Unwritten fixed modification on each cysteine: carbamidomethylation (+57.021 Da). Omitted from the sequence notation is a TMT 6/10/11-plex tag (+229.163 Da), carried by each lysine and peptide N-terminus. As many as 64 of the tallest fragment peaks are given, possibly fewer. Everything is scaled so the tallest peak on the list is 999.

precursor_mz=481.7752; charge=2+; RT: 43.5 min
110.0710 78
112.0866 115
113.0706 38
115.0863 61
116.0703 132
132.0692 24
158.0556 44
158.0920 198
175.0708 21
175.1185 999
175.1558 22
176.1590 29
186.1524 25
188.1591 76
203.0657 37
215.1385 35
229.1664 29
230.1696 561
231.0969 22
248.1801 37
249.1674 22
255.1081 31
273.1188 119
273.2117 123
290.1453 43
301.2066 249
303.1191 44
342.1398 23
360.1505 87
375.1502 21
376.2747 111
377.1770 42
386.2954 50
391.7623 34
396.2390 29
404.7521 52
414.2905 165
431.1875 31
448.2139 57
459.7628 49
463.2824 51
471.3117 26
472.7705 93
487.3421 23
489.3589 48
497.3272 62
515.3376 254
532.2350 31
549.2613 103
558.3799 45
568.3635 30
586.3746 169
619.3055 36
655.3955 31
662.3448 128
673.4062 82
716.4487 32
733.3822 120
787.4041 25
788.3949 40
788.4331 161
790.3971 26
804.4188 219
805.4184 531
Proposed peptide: ALTASDR (prob. 0.99)
Theoretical neutral mass: 961.5395 Da
Precursor mass error: -3.8 ppm
Cleavages seen: 6 of 6
Protein match: DNA-dependent protein kinase catalytic subunit (PRKDC, P78527)
Location: 918-924
Taxon: Homo sapiens
Precursor neutral mass: 961.536 Da
Residues the ladder does not order: none
Labelled peaks:
175.12	y1
290.15	y2
377.18	y3
448.21	y4
549.26	y5
662.34	y6
301.21	b1
414.29	b2
515.34	b3
586.37	b4
673.41	b5
788.43	b6
158.09	y1-NH3
273.12	y2-NH3
360.15	y3-NH3
431.19	y4-NH3
532.24	y5-NH3
497.33	b3-H2O
568.36	b4-H2O
655.40	b5-H2O
273.21	a1
386.30	a2
487.34	a3
558.38	a4
472.77	precursor-H2O^2
175.07	internal SD-CO
203.07	internal SD
215.14	internal LT
375.15	internal TASD
112.09	imm(R-NH3)
230.17	tag ion

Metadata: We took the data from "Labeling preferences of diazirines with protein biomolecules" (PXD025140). Species of origin: Homo sapiens. The sample: strain: SK-N-SH; material: cells; extract: streptavidin enrichment of probe-labelled proteins, tryptic peptides; fraction: fraction 2. The proteins were cleaved with trypsin. Instrument = Orbitrap Fusion; fragmentation = HCD.